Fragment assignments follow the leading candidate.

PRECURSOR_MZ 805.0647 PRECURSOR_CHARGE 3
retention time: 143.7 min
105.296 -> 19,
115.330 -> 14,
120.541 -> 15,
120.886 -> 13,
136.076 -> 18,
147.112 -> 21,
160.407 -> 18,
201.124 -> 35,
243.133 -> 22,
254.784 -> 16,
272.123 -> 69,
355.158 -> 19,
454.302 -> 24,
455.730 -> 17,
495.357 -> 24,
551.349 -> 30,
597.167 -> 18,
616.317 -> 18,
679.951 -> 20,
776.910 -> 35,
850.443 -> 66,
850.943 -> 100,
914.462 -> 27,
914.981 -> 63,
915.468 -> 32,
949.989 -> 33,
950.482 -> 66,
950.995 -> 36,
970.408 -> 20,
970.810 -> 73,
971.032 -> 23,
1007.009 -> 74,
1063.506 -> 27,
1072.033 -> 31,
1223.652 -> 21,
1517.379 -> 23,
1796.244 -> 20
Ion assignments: 147.112 = y1, 454.302 = y4, 551.349 = y5, 1223.652 = y10, 776.910 = y13++, 850.443 = y14++, 914.462 = y15++, 949.989 = y16++, 1007.009 = y17++, 272.123 = b2, 850.943 = y14++ isotope
Likeliest peptide: (+43.01)-DLENAQFSEIQMERQPPPLK
Match confidence: confident, 99%
Other candidates: n/a
Modifications: carbamylation on the N-terminus; Formula: C104H165N29O35S; Theoretical neutral mass: 2412.1744 Da; Precursor mass error: -0.9 ppm; Protein: Thiol S-methyltransferase TMT1B (TMT1B, Q6UX53); Residues: 211-230; Organism: Homo sapiens; Residues the ladder does not order: D1-L2, S8-I10, Q11-Q15, P17-L19

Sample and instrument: The sample comes from Homo sapiens. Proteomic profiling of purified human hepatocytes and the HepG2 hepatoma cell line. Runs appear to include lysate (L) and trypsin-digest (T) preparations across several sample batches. Experimental condition: method: Q Exactive, LC-MS/MS. The sample was digested using trypsin. Fragmentation used: HCD.